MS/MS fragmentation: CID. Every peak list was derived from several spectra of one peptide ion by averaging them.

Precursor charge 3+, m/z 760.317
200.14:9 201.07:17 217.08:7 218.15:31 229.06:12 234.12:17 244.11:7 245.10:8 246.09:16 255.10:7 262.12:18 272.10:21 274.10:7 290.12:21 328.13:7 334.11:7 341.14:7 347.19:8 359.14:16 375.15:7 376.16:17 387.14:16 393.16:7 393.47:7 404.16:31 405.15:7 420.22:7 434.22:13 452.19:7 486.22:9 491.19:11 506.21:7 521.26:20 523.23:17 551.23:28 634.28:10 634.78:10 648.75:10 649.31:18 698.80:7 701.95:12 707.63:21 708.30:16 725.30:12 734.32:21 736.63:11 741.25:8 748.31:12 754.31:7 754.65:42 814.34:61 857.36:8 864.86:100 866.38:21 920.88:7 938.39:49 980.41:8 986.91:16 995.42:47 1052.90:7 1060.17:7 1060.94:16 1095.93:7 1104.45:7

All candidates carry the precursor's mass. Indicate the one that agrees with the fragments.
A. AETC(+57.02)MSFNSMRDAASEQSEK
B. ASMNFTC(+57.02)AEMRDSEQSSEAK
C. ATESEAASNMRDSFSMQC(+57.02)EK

The answer is B. The matched b and y ions number 1 for A, 18 for B and 1 for C.

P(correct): 0.99
What each peak is:
y_2-H2O	200.14
SE internal	217.08
y_2	218.15
MN internal	246.09
a_3	262.12
b_3-H2O	272.10
b_3	290.12
y_3	347.19
SSEA internal	375.15
a_4	376.16
b_4-NH3	387.14
MNF internal	393.16
b_4	404.16
y_4	434.22
y_5	521.26
a_5	523.23
b_5	551.23
y_11(2+)	634.28
y_11(2+) M+1	634.78
y_6	649.31
y_12(2+)	698.80
y_18(3+)	707.63
y_13(2+)	734.32
y_19(3+)	736.63
precursor-H2O(3+)	754.31
precursor-NH3(3+)	754.65
y_14(2+)	814.34
y_15(2+)	864.86
y_16(2+)	938.39
y_9	980.41
y_17-NH3(2+)	986.91
y_17(2+)	995.42
y_18(2+)	1060.94
y_19-NH3(2+)	1095.93
y_19(2+)	1104.45